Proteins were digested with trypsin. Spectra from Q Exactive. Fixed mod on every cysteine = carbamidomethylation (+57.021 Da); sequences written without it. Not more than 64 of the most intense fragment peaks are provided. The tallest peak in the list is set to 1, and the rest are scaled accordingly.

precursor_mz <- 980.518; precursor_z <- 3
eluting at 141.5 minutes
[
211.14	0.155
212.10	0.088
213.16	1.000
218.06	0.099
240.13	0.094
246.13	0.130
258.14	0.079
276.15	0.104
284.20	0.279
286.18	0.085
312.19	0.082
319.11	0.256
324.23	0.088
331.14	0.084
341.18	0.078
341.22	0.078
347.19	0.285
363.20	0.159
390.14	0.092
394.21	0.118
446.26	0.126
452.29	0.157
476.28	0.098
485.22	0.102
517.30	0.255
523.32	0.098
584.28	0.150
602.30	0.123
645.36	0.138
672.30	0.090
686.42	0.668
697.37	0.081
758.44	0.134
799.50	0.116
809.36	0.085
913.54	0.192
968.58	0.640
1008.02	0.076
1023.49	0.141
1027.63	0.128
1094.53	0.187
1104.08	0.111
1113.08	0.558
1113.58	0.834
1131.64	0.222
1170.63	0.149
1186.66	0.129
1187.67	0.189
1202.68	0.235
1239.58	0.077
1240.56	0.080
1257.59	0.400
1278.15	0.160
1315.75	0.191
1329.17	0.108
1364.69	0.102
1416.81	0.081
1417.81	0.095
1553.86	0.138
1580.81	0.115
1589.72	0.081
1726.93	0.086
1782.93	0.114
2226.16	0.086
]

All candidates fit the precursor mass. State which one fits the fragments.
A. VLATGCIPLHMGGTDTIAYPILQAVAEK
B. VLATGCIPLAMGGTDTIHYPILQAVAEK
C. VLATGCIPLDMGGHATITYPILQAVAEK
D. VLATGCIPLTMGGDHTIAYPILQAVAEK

Select D (VLATGCIPLTMGGDHTIAYPILQAVAEK). The counts of b and y ions that match are 17 for A, 14 for B, 14 for C and 19 for D.

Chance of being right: 0.99
Matched peaks:
- 211.14: internal-IP
- 213.16: b2
- 218.06: internal-GC
- 258.14: y2-H2O
- 276.15: y2
- 284.20: b3
- 286.18: internal-LAT
- 312.19: internal-PLT
- 319.11: internal-TGC
- 324.23: internal-IPL
- 331.14: internal-GCI
- 347.19: y3
- 390.14: internal-ATGC
- 446.26: y4
- 452.29: internal-PILQ
- 476.28: y9-NH3++
- 517.30: y5
- 523.32: internal-PILQA
- 584.28: b6-H2O
- 602.30: b6
- 645.36: y6
- 697.37: b7-H2O
- 758.44: y7
- 968.58: y9
- 1008.02: y19++
- 1104.08: y21-H2O++
- 1113.08: y21++
- 1113.58: y21++ 13C
- 1131.64: y10
- 1202.68: y11
- 1278.15: y24++
- 1315.75: y12
- 1416.81: y13
- 1417.81: y13 13C
- 1553.86: y14
- 1782.93: y17
Probably co-isolated: VSGWGNTM[+15.9949]SSVSGDQLQCLNIPILSTR (3+), giving y3 363.20, y6 686.42, y7 799.50, y8 913.54, y10 1186.66